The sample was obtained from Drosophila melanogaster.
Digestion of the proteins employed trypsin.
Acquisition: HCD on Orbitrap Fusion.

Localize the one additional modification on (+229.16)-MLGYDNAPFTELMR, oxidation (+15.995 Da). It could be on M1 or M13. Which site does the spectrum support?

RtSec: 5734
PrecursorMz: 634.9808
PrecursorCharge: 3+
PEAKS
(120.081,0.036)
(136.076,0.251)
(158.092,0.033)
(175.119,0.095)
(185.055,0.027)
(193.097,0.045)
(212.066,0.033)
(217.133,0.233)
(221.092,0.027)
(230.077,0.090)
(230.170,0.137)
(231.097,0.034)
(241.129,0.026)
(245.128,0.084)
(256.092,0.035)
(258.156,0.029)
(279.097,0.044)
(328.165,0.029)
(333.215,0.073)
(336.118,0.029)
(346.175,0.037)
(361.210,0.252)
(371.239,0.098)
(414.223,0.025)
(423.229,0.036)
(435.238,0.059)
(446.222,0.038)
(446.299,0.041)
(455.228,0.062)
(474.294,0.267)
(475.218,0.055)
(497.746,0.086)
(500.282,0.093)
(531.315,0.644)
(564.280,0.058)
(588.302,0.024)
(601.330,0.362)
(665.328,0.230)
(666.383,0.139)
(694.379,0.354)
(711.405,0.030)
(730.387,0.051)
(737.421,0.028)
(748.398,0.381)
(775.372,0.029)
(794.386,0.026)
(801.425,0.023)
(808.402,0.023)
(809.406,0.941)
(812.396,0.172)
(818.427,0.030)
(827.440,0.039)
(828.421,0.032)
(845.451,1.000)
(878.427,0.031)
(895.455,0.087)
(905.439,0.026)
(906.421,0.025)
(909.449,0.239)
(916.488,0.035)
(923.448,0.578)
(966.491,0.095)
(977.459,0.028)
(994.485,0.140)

The residue carrying it is M13: (+229.16)-MLGYDNAPFTELM(+15.99)R. Take b3 at 531.315, b5 at 809.406 and b6 at 923.448: this evidence fits M13 and not M1.

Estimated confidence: 0.99
What each peak is: 845.451 -> y7-CH4SO | 809.406 -> b5 | 531.315 -> b3 | 923.448 -> b6 | 748.398 -> y6-CH4SO | 601.330 -> y5-CH4SO | 694.379 -> b4 | 474.294 -> b2 | 361.210 -> b1 | 136.076 -> imm(Y) | 909.449 -> y7 | 217.133 -> int(PF-CO) | 665.328 -> y5 | 812.396 -> y6 | 994.485 -> b7 | 666.383 -> a4 | 230.170 -> whole tag | 371.239 -> y3-CH4SO | 966.491 -> a7 | 175.119 -> y1 | 500.282 -> y4-CH4SO | 230.077 -> int(DN) | 895.455 -> a6 | 245.128 -> int(PF) | 333.215 -> a1 | 455.228 -> y7 2+ | 435.238 -> y3 | 564.280 -> y4 | 475.218 -> int(PFTE) | 193.097 -> int(GY-CO) | 279.097 -> int(YD) | 446.299 -> a2 | 446.222 -> y7-H2O 2+ | 346.175 -> int(PFT) | 120.081 -> imm(F) | 423.229 -> y7-CH4SO 2+ | 916.488 -> y8-CH4SO | 231.097 -> int(TE) | 158.092 -> y1-NH3 | 258.156 -> y2-CH4SO | 328.165 -> int(PFT-H2O) | 336.118 -> int(GYD) | 977.459 -> b7-NH3 | 221.092 -> int(GY) | 905.439 -> b6-H2O | 794.386 -> y6-H2O | 906.421 -> b6-NH3 | 588.302 -> int(PFTEL)